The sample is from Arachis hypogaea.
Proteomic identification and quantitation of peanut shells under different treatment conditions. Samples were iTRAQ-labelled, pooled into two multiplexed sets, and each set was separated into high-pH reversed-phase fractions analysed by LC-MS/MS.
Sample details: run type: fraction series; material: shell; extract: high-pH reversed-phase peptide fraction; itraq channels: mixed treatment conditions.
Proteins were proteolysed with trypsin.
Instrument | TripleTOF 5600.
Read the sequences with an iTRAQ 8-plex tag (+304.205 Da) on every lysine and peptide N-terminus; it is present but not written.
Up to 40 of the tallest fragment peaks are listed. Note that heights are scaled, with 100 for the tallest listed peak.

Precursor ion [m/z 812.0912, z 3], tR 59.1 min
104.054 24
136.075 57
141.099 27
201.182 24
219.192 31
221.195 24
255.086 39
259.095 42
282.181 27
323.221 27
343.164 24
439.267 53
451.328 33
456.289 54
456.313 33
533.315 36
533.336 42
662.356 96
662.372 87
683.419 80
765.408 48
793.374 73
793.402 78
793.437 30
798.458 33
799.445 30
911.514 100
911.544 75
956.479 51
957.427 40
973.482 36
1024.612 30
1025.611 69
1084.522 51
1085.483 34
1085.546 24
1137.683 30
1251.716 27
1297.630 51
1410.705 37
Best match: IDEMYQVNLILDNLPAIR, 99%
Modifications: only the fixed ones
Monoisotopic mass: 2433.3244 Da
Intensity explained: 51%
Bond coverage: 12 of 17
Precursor neutral mass: 2433.252 Da
Order not fixed by the main ion series: I1-D2, N13-L14, P15-R18
What each peak is: imm. M 104.054, imm. Y 136.075, internal LPA 282.181, y4-NH3 439.267, y4 456.289, b2 533.315, b3 662.372, y6 683.419, a4 765.408, b4 793.402, y7 798.458, y8 911.544, b5 956.479, y9 1024.612, b6 1084.522, y10 1137.683, y11 1251.716, b8 1297.630, b9 1410.705